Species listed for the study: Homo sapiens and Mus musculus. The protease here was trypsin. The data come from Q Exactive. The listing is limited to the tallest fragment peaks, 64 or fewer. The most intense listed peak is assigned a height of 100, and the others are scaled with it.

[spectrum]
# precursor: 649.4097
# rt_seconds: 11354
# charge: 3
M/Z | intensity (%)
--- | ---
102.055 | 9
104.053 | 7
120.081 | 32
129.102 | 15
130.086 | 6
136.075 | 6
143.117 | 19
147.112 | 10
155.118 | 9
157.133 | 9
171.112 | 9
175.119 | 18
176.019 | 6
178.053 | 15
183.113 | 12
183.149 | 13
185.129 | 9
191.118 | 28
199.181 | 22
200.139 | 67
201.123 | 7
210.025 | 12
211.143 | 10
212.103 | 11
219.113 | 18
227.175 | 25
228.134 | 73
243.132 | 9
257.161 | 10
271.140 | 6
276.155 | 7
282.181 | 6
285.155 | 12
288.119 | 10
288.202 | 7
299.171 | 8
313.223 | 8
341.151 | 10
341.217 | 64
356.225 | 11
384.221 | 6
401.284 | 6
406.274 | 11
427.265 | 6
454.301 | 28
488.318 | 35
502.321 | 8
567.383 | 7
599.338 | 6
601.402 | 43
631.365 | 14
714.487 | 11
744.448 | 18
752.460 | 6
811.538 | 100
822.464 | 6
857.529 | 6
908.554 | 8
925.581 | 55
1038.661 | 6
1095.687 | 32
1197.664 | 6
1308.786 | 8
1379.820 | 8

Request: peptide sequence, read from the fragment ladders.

For the precursor at m/z 649.4097 in charge state 3+, the neutral mass is 1945.207 Da.

Starting from water plus a proton (19.018), the y series reads from the C-terminus:
y1 175.119: +156.101 = R
y2 288.202: +113.083 = L/I
y3 401.284: +113.082 = L/I
y4 488.318: +87.034 = S
y5 601.402: +113.084 = L/I
y6 714.487: +113.085 = L/I
y7 811.538: +97.051 = P
y8 925.581: +114.043 = N
y9 1038.661: +113.080 = L/I
y10 1095.687: +57.026 = G
y ion 1308.786: +213.099 = tentatively N + V, order unknown
y ion 1379.820: +71.034 = A
MH+ - last y ion: 566.39 = an unread stretch

b series, read from the N-terminus, starting from a proton (1.007):
b2 228.134: +227.127 = tentatively A + R, or L/I + N, or Q + V, order unknown
b3 341.217: +113.083 = L/I
b4 454.301: +113.084 = L/I
b5 567.383: +113.082 = L/I
b ion 752.460: +185.077 = tentatively A + N, or G + Q, order unknown
b ion 908.554: +156.094 = tentatively R, or G + V, order unknown

Between the cleavages of b 752.460 and y 1308.786, by the precursor mass: 114.02 = a mass that would fit N, or G + G
Between the cleavages of b 752.460 and y 1095.687, by the precursor mass: 99.07 = V

From these steps alone: <gap 227.127>LLLA<gap 114.02>VGLNPLLSLLR. Read L as L or I.

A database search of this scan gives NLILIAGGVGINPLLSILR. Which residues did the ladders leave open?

Gap 227.127 -> NL (227.127)
Gap 114.02 -> GG (114.043)
Peptide mass: 1945.209 Da (calculated).

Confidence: confident, 99%
Peak labels: internal-GI-CO = 143.117, internal-IA-CO = 157.133, internal-GI = 171.112, y(1) = 175.119, internal-LS-H2O = 183.113, internal-PL-CO = 183.149, internal-IA = 185.129, internal-LI-CO = 199.181, a(2) = 200.139, internal-LS = 201.123, internal-PL = 211.143, internal-NP = 212.103, internal-LI = 227.175, b(2) = 228.134, internal-GGVG = 271.140, internal-GIN = 285.155, y(2) = 288.202, internal-IAGG = 299.171, a(3) = 313.223, b(3) = 341.217, internal-VGIN = 384.221, y(3) = 401.284, y(7)²⁺ = 406.274, b(4) = 454.301, y(4) = 488.318, b(5) = 567.383, y(5) = 601.402, y(6) = 714.487, b(8) = 752.460, y(7) = 811.538, b(10) = 908.554, y(8) = 925.581, y(9) = 1038.661, y(10) = 1095.687, y(13) = 1308.786, y(14) = 1379.820
Likely co-fragmented peptide: AFMTADLPNELIELLEK, charge 3, m/z 649.68; its peaks: y(1) = 147.112, b(2) = 219.113, y(2) = 276.155, y(4) = 502.321, y(5) = 631.365, y(6) = 744.448, y(7) = 857.529, y(10) = 1197.664